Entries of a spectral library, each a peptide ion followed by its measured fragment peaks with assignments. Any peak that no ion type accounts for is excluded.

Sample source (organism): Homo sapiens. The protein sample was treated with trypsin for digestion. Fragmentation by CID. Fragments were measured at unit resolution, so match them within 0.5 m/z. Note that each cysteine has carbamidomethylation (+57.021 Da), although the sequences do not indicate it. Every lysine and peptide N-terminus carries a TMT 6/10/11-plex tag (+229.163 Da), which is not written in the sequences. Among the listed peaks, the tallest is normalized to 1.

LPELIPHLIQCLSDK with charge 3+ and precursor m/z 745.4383
343.1,0.12 "b1"
376.3,0.47 "y1"
491.3,0.76 "y2"
492.1,0.07 "y2 13C"
515.3,0.35 "b7²⁺"
546.7,0.07 "y7²⁺"
569.3,0.19 "b3"
571.9,0.30 "b8²⁺"
578.2,0.18 "y3"
628.2,0.14 "b9²⁺"
682.4,0.15 "b4"
691.2,0.29 "y4"
720.4,0.54 "y10²⁺"
795.4,1.00 "b5"
796.4,0.10 "b5 13C"
828.9,0.17 "b12²⁺"
833.5,0.13 "y12²⁺"
851.3,0.38 "y5"
930.2,0.12 "b14²⁺"
979.4,0.38 "y6"
1092.4,0.19 "y7"
1093.4,0.14 "y7 13C"
1205.5,0.08 "y8"
P(correct): 0.99